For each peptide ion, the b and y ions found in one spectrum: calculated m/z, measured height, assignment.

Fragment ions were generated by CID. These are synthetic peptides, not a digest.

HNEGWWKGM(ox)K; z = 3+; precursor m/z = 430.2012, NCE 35
-----
126.558 (2) <b2(2+)>
147.113 (162) <y1>
176.088 (23) <y3(2+)>
191.079 (6) <b3(2+)>
219.590 (6) <b4(2+)>
240.136 (114) <y4(2+)>
252.109 (215) <b2>
294.148 (150) <y2>
312.630 (116) <b5(2+)>
333.176 (230) <y5(2+)>
351.170 (779) <y3>
381.152 (178) <b3>
405.670 (30) <b6(2+)>
426.215 (6) <y6(2+)>
438.173 (172) <b4>
454.726 (312) <y7(2+)>
469.717 (42) <b7(2+)>
479.265 (341) <y4>
498.228 (75) <b8(2+)>
519.247 (184) <y8(2+)>
571.745 (280) <b9(2+)>
576.269 (999) <y9(2+)>
624.253 (449) <b5>
665.344 (152) <y5>
810.332 (214) <b6>
851.423 (16) <y6>
908.445 (30) <y7>
938.427 (4) <b7>
-----

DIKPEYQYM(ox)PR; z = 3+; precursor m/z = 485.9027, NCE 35
-----
175.119 (5) <y1>
210.107 (1) <y3(2+)>
229.118 (132) <b2>
272.172 (73) <y2>
291.639 (61) <y4(2+)>
355.668 (73) <y5(2+)>
357.213 (12) <b3>
373.690 (28) <b6(2+)>
419.207 (65) <y3>
437.719 (252) <b7(2+)>
454.266 (5) <b4>
501.721 (1) <y7(2+)>
519.251 (49) <b8(2+)>
550.247 (63) <y8(2+)>
582.270 (378) <y4>
583.309 (179) <b5>
592.768 (50) <b9(2+)>
614.295 (999) <y9(2+)>
670.837 (2) <y10(2+)>
710.329 (53) <y5>
746.372 (73) <b6>
873.392 (2) <y6>
874.430 (38) <b7>
1002.435 (1) <y7>
1037.494 (2) <b8>
-----

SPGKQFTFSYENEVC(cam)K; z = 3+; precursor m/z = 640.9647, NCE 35
-----
185.092 (4) <b2>
242.114 (13) <b3>
268.131 (5) <y4(2+)>
307.143 (282) <y2>
323.171 (11) <b6(2+)>
325.152 (140) <y5(2+)>
370.208 (83) <b4>
373.695 (87) <b7(2+)>
389.674 (33) <y6(2+)>
406.212 (234) <y3>
447.229 (218) <b8(2+)>
471.205 (283) <y7(2+)>
490.745 (327) <b9(2+)>
498.267 (70) <b5>
514.721 (272) <y8(2+)>
535.254 (173) <y4>
572.277 (349) <b10(2+)>
588.255 (259) <y9(2+)>
645.336 (73) <b6>
649.297 (638) <y5>
693.820 (167) <b12(2+)>
712.314 (32) <y11(2+)>
746.383 (286) <b7>
758.341 (317) <b13(2+)>
776.343 (45) <y12(2+)>
778.340 (999) <y6>
807.875 (373) <b14(2+)>
840.390 (25) <y13(2+)>
868.901 (295) <y14(2+)>
887.891 (616) <b15(2+)>
893.452 (364) <b8>
917.427 (30) <y15(2+)>
941.403 (580) <y7>
980.484 (211) <b9>
1028.435 (521) <y8>
1143.547 (47) <b10>
1175.504 (109) <y9>
1272.589 (23) <b11>
1276.551 (10) <y10>
1386.632 (1) <b12>
-----

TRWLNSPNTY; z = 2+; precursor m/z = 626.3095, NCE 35
-----
182.081 (22) <y1>
258.156 (97) <b2>
283.129 (95) <y2>
336.185 (3) <b5(2+)>
397.172 (9) <y3>
428.227 (7) <b7(2+)>
444.235 (36) <b3>
485.249 (41) <b8(2+)>
494.225 (371) <y4>
535.773 (999) <b9(2+)>
557.319 (220) <b4>
581.257 (368) <y5>
671.362 (469) <b5>
695.299 (120) <y6>
758.394 (425) <b6>
808.384 (19) <y7>
855.447 (9) <b7>
969.490 (150) <b8>
994.463 (207) <y8>
1070.538 (73) <b9>
-----

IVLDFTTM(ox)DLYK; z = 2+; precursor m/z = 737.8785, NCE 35
-----
213.160 (79) <b2>
310.176 (144) <y2>
326.244 (88) <b3>
423.260 (61) <y3>
441.271 (162) <b4>
444.213 (5) <y7(2+)>
517.747 (91) <y8(2+)>
538.287 (269) <y4>
575.260 (12) <y9(2+)>
588.339 (183) <b5>
631.802 (940) <y10(2+)>
681.336 (84) <y11(2+)>
685.323 (208) <y5>
689.387 (126) <b6>
786.370 (441) <y6>
790.435 (26) <b7>
887.418 (760) <y7>
937.470 (157) <b8>
1034.486 (669) <y8>
1052.497 (65) <b9>
1149.513 (766) <y9>
1165.581 (207) <b10>
1262.597 (999) <y10>
1328.644 (158) <b11>
1361.666 (25) <y11>
-----

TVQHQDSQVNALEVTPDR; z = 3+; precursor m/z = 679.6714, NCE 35
-----
194.103 (1) <y3(2+)>
201.123 (6) <b2>
290.146 (4) <y2>
294.161 (5) <y5(2+)>
329.182 (11) <b3>
355.167 (12) <b6(2+)>
358.682 (16) <y6(2+)>
387.199 (397) <y3>
398.683 (9) <b7(2+)>
415.224 (39) <y7(2+)>
450.743 (28) <y8(2+)>
462.712 (52) <b8(2+)>
488.246 (698) <y4>
507.764 (29) <y9(2+)>
512.246 (79) <b9(2+)>
557.299 (48) <y10(2+)>
569.268 (139) <b10(2+)>
587.315 (593) <y5>
594.299 (31) <b5>
604.786 (618) <b11(2+)>
661.328 (999) <b12(2+)>
709.326 (59) <b6>
716.357 (769) <y6>
722.357 (5) <y13(2+)>
725.850 (617) <b13(2+)>
775.384 (867) <b14(2+)>
786.387 (16) <y14(2+)>
796.358 (25) <b7>
825.908 (608) <b15(2+)>
829.441 (286) <y7>
854.916 (24) <y15(2+)>
900.479 (75) <y8>
918.945 (29) <y16(2+)>
924.417 (63) <b8>
968.480 (5) <y17(2+)>
1014.521 (113) <y9>
1023.485 (90) <b9>
1113.590 (16) <y10>
1137.528 (22) <b10>
1208.565 (31) <b11>
1241.648 (1) <y11>
1321.650 (5) <b12>
-----

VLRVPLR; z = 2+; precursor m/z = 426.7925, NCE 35
-----
175.119 (513) <y1>
213.160 (81) <b2>
234.668 (7) <b4(2+)>
242.666 (2) <y4(2+)>
283.195 (93) <b5(2+)>
288.203 (16) <y2>
320.716 (96) <y5(2+)>
339.737 (16) <b6(2+)>
369.261 (305) <b3>
377.258 (82) <y6(2+)>
385.256 (375) <y3>
468.329 (170) <b4>
484.324 (483) <y4>
565.382 (32) <b5>
640.425 (23) <y5>
678.466 (999) <b6>
753.509 (3) <y6>
-----

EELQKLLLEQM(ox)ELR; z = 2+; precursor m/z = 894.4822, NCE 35
-----
259.092 (19) <b2>
288.203 (62) <y2>
372.177 (54) <b3>
417.246 (73) <y3>
427.753 (3) <b7(2+)>
484.295 (36) <b8(2+)>
500.235 (178) <b4>
524.279 (8) <y8(2+)>
564.281 (113) <y4>
612.845 (46) <b10(2+)>
628.330 (188) <b5>
644.868 (165) <y10(2+)>
686.363 (13) <b11(2+)>
692.340 (347) <y5>
708.898 (68) <y11(2+)>
741.414 (452) <b6>
765.440 (465) <y12(2+)>
807.426 (19) <b13(2+)>
821.382 (885) <y6>
829.961 (262) <y13(2+)>
854.498 (888) <b7>
934.466 (873) <y7>
967.582 (300) <b8>
1047.550 (999) <y8>
1096.625 (417) <b9>
1160.634 (812) <y9>
1224.683 (136) <b10>
1288.729 (243) <y10>
1371.719 (37) <b11>
1416.788 (42) <y11>
1500.761 (38) <b12>
1529.872 (8) <y12>
1613.845 (82) <b13>
-----

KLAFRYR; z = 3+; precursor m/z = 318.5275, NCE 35
-----
157.115 (3) <b3(2+)>
169.595 (1) <y2(2+)>
175.119 (14) <y1>
230.650 (6) <b4(2+)>
242.186 (2) <b2>
247.645 (3) <y3(2+)>
313.223 (119) <b3>
321.180 (6) <y4(2+)>
338.182 (7) <y2>
356.698 (373) <y5(2+)>
413.240 (999) <y6(2+)>
460.292 (6) <b4>
494.283 (1) <y3>
616.393 (1) <b5>
641.352 (1) <y4>
779.456 (1) <b6>
-----

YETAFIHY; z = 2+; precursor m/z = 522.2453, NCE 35
-----
182.081 (31) <y1>
290.150 (1) <y4(2+)>
293.113 (500) <b2>
319.140 (78) <y2>
325.668 (3) <y5(2+)>
376.192 (35) <y6(2+)>
394.161 (89) <b3>
431.708 (124) <b7(2+)>
432.224 (124) <y3>
440.714 (10) <y7(2+)>
465.198 (36) <b4>
579.293 (182) <y4>
612.266 (24) <b5>
650.330 (161) <y5>
725.350 (29) <b6>
751.377 (999) <y6>
862.409 (58) <b7>
880.420 (35) <y7>
-----

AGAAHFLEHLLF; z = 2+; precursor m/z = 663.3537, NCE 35
-----
200.103 (2) <b3>
271.140 (3) <b4>
279.170 (33) <y2>
386.224 (1) <y6(2+)>
392.254 (8) <y3>
399.201 (40) <b8(2+)>
408.199 (23) <b5>
467.730 (297) <b9(2+)>
524.272 (810) <b10(2+)>
528.287 (21) <y8(2+)>
529.313 (32) <y4>
555.267 (27) <b6>
563.806 (13) <y9(2+)>
580.814 (999) <b11(2+)>
599.324 (9) <y10(2+)>
627.835 (7) <y11(2+)>
658.356 (1) <y5>
668.352 (6) <b7>
771.440 (17) <y6>
797.394 (52) <b8>
918.508 (34) <y7>
934.453 (87) <b9>
1047.537 (89) <b10>
1055.567 (20) <y8>
1126.604 (3) <y9>
1160.621 (8) <b11>
1197.641 (2) <y10>
-----

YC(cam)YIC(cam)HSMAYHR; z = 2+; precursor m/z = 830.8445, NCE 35
-----
312.178 (67) <y2>
324.101 (149) <b2>
449.173 (1) <b6(2+)>
451.208 (14) <y7(2+)>
475.241 (135) <y3>
487.165 (207) <b3>
492.689 (2) <b7(2+)>
531.224 (60) <y8(2+)>
546.278 (181) <y4>
558.209 (4) <b8(2+)>
587.766 (41) <y9(2+)>
593.728 (1) <b9(2+)>
600.249 (55) <b4>
669.298 (414) <y10(2+)>
675.259 (1) <b10(2+)>
677.319 (199) <y5>
743.789 (18) <b11(2+)>
749.313 (198) <y11(2+)>
760.279 (36) <b5>
764.351 (534) <y6>
897.338 (187) <b6>
901.410 (556) <y7>
984.370 (118) <b7>
1061.440 (999) <y8>
1115.411 (99) <b8>
1174.524 (313) <y9>
1186.448 (174) <b9>
1337.588 (224) <y10>
1349.511 (158) <b10>
1486.570 (180) <b11>
1497.618 (4) <y11>
-----

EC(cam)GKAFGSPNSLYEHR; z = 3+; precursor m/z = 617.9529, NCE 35
-----
175.119 (16) <y1>
221.114 (6) <y3(2+)>
238.102 (19) <b4(2+)>
290.081 (43) <b2>
302.646 (58) <y4(2+)>
312.178 (218) <y2>
347.102 (25) <b3>
347.155 (25) <b6(2+)>
359.188 (86) <y5(2+)>
402.704 (122) <y6(2+)>
419.182 (17) <b8(2+)>
441.220 (275) <y3>
459.725 (30) <y7(2+)>
467.708 (34) <b9(2+)>
475.197 (40) <b4>
508.251 (905) <y8(2+)>
524.729 (59) <b10(2+)>
546.234 (89) <b5>
551.767 (172) <y9(2+)>
580.278 (140) <y10(2+)>
604.284 (999) <y4>
653.812 (259) <y11(2+)>
689.331 (282) <y12(2+)>
693.302 (60) <b6>
717.368 (317) <y5>
750.324 (80) <b7>
753.378 (127) <y13(2+)>
770.840 (234) <b14(2+)>
781.889 (415) <y14(2+)>
804.400 (327) <y6>
837.356 (145) <b8>
839.370 (145) <b15(2+)>
861.904 (81) <y15(2+)>
918.443 (81) <y7>
934.409 (13) <b9>
1015.496 (63) <y8>
1048.452 (30) <b10>
1102.528 (6) <y9>
1135.484 (16) <b11>
1159.549 (14) <y10>
1248.568 (17) <b12>
1306.617 (2) <y11>
1677.733 (1) <b15>
-----

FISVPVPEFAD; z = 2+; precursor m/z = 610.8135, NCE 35
-----
205.082 (11) <y2>
261.160 (28) <b2>
348.192 (20) <b3>
352.150 (53) <y3>
447.260 (129) <b4>
481.193 (37) <y4>
544.313 (378) <b5>
578.246 (999) <y5>
643.381 (514) <b6>
677.314 (24) <y6>
740.434 (6) <b7>
774.367 (463) <y7>
869.477 (75) <b8>
873.435 (26) <y8>
960.467 (25) <y9>
1016.545 (32) <b9>
1087.582 (27) <b10>
-----